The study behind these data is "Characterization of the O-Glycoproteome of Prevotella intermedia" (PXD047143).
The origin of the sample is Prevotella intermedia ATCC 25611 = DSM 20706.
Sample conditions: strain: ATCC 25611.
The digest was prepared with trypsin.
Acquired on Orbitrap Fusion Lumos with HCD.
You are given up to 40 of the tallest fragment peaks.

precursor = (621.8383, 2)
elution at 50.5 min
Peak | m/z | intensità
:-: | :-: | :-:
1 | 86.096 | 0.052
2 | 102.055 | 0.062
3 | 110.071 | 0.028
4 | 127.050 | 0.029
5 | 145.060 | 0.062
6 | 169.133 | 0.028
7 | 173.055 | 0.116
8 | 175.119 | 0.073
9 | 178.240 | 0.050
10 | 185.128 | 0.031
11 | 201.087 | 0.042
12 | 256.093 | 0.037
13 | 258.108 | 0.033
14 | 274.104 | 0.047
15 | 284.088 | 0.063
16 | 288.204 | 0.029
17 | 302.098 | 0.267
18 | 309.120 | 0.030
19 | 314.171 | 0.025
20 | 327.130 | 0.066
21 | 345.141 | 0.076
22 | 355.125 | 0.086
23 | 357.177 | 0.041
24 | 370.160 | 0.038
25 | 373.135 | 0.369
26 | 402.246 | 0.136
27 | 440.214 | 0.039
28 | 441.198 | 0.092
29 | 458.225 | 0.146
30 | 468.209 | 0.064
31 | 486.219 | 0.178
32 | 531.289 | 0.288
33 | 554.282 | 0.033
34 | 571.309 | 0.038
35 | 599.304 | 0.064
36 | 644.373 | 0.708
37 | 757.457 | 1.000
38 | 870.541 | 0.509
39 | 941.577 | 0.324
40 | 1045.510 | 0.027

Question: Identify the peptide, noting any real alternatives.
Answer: N(+0.98)GEALLLENLR
Reliability: secure, 99%

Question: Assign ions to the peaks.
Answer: 86.10 = imm. L/I | 102.06 = imm. E | 145.06 = a2 | 173.06 = b2 | 175.12 = y1 | 185.13 = internal-AL | 201.09 = internal-EA | 258.11 = internal-GEA | 274.10 = a3 | 284.09 = b3-H2O | 288.20 = y2 | 302.10 = b3 | 314.17 = internal-EAL | 345.14 = a4 | 355.13 = b4-H2O | 357.18 = internal-LEN | 373.14 = b4 | 402.25 = y3 | 458.23 = a5 | 468.21 = b5-H2O | 486.22 = b5 | 531.29 = y4 | 571.31 = a6 | 599.30 = b6 | 644.37 = y5 | 757.46 = y6 | 870.54 = y7 | 941.58 = y8

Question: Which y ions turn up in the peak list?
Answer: y1, y2, y3, y4, y5, y6, y7 and y8.

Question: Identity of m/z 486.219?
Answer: m/z 486.219: b5, the first 5 residues (NGEAL), charge 1+.